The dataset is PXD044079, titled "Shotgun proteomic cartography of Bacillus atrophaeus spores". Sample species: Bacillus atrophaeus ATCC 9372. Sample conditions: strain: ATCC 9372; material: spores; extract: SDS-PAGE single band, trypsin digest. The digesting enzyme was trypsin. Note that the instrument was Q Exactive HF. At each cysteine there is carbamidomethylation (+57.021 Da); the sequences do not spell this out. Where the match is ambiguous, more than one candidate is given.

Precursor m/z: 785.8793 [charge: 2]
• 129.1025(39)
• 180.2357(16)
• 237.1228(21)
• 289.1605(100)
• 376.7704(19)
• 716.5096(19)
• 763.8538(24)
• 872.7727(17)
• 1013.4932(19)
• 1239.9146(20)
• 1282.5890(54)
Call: TYFEERDLIDGGR (60%); else another sequence or form (40%)
Precursor neutral mass: 1569.744 Da
Interpreted peaks:
289.1605 y3
1282.5890 b10
1013.4932 y9-NH3
237.1228 a2